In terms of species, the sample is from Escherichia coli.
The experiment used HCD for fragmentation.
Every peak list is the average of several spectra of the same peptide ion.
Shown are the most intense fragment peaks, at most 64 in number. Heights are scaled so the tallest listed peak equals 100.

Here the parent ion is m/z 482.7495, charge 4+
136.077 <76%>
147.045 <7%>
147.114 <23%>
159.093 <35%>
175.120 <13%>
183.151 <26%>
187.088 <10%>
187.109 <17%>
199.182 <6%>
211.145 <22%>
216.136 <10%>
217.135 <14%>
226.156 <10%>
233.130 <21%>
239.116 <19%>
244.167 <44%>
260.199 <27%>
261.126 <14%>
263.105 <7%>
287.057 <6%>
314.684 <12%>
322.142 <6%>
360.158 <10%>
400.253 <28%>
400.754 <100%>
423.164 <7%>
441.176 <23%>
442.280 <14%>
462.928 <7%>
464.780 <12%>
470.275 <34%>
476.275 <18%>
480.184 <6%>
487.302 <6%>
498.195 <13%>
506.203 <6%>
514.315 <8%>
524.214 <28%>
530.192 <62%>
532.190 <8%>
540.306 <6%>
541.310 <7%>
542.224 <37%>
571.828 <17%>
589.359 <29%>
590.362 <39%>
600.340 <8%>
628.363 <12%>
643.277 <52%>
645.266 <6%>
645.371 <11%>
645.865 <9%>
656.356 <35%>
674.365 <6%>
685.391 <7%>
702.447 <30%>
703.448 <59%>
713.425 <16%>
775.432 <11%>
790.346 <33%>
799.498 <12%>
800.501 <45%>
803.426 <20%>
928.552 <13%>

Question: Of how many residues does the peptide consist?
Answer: 17 residues in total.

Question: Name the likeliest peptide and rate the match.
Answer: HTSDTPFDVSKLNELPK
Chance of being right: 99%

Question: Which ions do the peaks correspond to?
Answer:
| m/z | ion |
|---|---|
| 147.114 | y1+ |
| 244.167 | y2+ |
| 600.340 | y5+ |
| 713.425 | y6+ |
| 928.552 | y8+ |
| 464.780 | y8++ |
| 514.315 | y9++ |
| 571.828 | y10++ |
| 462.928 | y12+++ |
| 239.116 | b2+ |
| 441.176 | b4+ |
| 542.224 | b5+ |
| 226.156 | y2-H2O+ |
| 423.164 | b4-H2O+ |
| 524.214 | b5-H2O+ |
| 360.158 | int PFD |
| 674.365 | int PFDVSK |

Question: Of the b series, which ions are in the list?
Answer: b2, b4 and b5.

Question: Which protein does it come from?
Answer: L-asparaginase 2 (ansB, P00805), residues 219 to 235.

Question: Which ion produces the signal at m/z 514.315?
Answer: m/z 514.315 is due to y9++, that is, the last 9 residues (VSKLNELPK), charge 2+.

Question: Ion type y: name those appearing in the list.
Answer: y1, y2, y5, y6, y8, y9, y10 and y12.